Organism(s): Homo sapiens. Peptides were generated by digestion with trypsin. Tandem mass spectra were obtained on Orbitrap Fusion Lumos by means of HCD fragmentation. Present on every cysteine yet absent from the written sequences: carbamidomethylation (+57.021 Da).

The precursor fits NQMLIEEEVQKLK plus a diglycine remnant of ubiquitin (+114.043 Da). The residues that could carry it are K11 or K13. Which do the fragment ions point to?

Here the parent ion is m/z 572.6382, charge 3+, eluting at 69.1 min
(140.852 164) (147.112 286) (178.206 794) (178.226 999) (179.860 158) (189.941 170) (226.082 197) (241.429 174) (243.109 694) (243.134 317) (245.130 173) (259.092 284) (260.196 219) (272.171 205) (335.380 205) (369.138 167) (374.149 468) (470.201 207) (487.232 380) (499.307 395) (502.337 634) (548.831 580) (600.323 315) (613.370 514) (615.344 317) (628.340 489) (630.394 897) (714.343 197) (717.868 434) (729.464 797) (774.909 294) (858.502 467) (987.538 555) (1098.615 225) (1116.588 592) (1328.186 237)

NQMLIEEEVQK(gg)LK, with K11 as the site. Placement on K11 fits y1 at 147.112 and y2 at 260.196; placement on K13 does not.

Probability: 99%
Interpreted peaks: y1 = 147.11, b2-NH3 = 226.08, b2 = 243.11, internal IE = 243.13, internal ML = 245.13, internal EE = 259.09, y2 = 260.20, b3 = 374.15, b4-NH3 = 470.20, b4 = 487.23, y3 = 502.34, b5 = 600.32, y4-NH3 = 613.37, y9 2+ = 615.34, y4 = 630.39, y5 = 729.46, y6 = 858.50, y7 = 987.54, y8 = 1116.59